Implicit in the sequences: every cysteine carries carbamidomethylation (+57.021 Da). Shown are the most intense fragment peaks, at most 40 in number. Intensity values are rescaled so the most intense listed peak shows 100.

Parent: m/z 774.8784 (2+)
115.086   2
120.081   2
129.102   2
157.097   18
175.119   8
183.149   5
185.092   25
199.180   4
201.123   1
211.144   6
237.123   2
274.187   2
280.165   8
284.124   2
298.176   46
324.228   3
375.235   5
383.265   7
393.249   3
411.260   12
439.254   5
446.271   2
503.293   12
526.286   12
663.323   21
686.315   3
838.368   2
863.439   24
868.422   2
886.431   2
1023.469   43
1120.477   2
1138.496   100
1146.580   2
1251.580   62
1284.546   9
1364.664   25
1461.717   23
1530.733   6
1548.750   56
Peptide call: SPLLDCSLCGATVR
How sure: very high
Other candidates: n/a
Modifications: only the fixed ones
Formula: C63H109N19O22S2
Precursor mass error: -0.9 ppm
Backbone bonds with an ion: 12 of 13
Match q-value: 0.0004
Measured neutral mass: 1547.742 Da
Residues whose order the peaks leave open: S7-L8
Marked peaks: 157.097 = a2+, 175.119 = y1+, 183.149 = internal PL-CO, 185.092 = b2+, 201.123 = internal SL, 211.144 = internal PL, 274.187 = y2+, 280.165 = b3-H2O+, 298.176 = b3+, 324.228 = internal PLL, 375.235 = y3+, 383.265 = a4+, 393.249 = b4-H2O+, 411.260 = b4+, 439.254 = internal PLLD, 446.271 = y4+, 503.293 = y5+, 526.286 = b5+, 663.323 = y6+, 686.315 = b6+, 863.439 = y8+, 868.422 = b8-H2O+, 886.431 = b8+, 1023.469 = y9+, 1120.477 = y10-H2O+, 1138.496 = y10+, 1251.580 = y11+, 1364.664 = y12+, 1461.717 = y13+, 1548.750 = precursor+

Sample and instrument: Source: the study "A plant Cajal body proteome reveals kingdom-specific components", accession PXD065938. The sample was sourced from Nicotiana benthamiana. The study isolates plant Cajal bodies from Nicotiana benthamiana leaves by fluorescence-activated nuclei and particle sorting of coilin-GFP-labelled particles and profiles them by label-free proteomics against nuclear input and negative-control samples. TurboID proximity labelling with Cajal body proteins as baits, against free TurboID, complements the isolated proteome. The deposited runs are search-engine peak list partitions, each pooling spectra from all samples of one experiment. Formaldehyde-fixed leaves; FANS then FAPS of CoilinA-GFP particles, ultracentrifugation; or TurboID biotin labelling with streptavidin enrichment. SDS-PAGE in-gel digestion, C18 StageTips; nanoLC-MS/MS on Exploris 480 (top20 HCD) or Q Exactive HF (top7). Protein cleavage by trypsin. Fragment peaks have been charge-reduced to 1+ wherever their charge could be determined.